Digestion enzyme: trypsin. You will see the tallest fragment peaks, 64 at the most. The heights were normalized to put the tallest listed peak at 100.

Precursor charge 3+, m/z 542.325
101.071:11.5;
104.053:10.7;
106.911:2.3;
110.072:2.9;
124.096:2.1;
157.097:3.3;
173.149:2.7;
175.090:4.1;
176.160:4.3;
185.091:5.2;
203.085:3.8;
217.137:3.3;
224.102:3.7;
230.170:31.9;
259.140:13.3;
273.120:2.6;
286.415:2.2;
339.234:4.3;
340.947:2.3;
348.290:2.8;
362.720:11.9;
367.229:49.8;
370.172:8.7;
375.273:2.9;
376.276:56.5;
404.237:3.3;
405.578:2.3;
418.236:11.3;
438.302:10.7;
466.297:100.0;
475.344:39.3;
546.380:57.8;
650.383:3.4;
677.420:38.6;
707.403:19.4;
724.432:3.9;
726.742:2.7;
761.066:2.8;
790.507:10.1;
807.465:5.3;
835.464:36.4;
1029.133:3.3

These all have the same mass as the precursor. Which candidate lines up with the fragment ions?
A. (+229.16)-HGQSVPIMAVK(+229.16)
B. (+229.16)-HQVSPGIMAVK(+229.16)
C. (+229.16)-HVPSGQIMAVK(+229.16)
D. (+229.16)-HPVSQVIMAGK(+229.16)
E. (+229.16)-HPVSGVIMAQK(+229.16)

Candidate C, (+229.16)-HVPSGQIMAVK(+229.16). Matched fragment ions of the b and y series: 8 for A, 8 for B, 11 for C, 3 for D and 4 for E.

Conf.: almost certain
Peak assignments:
ion	m/z
y1	376.276
y2	475.344
y3	546.380
y4	677.420
y5	790.507
b1	367.229
b2	466.297
b4	650.383
b5	707.403
b6	835.464
b6²⁺	418.236
a1	339.234
a2	438.302
a6	807.465
PS-CO internal	157.097
MA-CO internal	175.090
PS internal	185.091
MA internal	203.085
SGQ internal	273.120
PSGQ internal	370.172
Imm-Q	101.071
Imm-M	104.053
Imm-H	110.072
cleaved tag	230.170